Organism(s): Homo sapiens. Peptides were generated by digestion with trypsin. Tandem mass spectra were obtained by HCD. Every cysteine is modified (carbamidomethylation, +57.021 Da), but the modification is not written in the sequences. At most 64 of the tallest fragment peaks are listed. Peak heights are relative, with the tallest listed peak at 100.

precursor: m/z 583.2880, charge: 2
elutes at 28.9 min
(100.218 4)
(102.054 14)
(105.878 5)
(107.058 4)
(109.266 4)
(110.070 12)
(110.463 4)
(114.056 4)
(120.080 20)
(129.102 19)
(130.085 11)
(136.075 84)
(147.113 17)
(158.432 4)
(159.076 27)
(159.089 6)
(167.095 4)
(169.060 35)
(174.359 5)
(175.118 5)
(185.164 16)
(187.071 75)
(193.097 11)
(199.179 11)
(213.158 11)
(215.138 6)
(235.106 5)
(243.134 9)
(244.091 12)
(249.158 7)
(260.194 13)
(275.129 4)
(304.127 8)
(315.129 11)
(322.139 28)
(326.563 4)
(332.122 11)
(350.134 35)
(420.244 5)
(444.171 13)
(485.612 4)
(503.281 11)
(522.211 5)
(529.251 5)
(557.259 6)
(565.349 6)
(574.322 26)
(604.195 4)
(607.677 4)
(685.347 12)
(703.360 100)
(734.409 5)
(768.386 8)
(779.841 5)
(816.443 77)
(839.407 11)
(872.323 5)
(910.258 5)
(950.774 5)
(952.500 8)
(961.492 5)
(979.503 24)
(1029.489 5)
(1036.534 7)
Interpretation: [Acetyl]-SGYIEANELK
Conf.: 99%
Formula: C51H80N12O19 | Calculated mass: 1164.5663 Da | Error: -4.1 ppm | Matched intensity: 73% | Bond coverage: 8 of 9 | Source protein: Calretinin (CALB2, P22676) | Residues: 124-133 | Neutral mass: 1164.561 Da | Stretches of unproven order: N7-E8
Peak assignments:
m/z 147.113: y(1)
m/z 260.194: y(2)
m/z 503.281: y(4)
m/z 574.322: y(5)
m/z 703.360: y(6)
m/z 816.443: y(7)
m/z 979.503: y(8)
m/z 1036.534: y(9)
m/z 187.071: b(2)
m/z 350.134: b(3)
m/z 129.102: y(1)-H2O
m/z 130.085: y(1)-NH3
m/z 685.347: y(6)-H2O
m/z 961.492: y(8)-H2O
m/z 169.060: b(2)-H2O
m/z 332.122: b(3)-H2O
m/z 102.054: a(1)
m/z 159.076: a(2)
m/z 322.139: a(3)
m/z 215.138: internal IE-CO
m/z 243.134: internal IE
m/z 244.091: internal NE
m/z 315.129: internal EAN
m/z 444.171: internal EANE
m/z 136.075: imm(Y)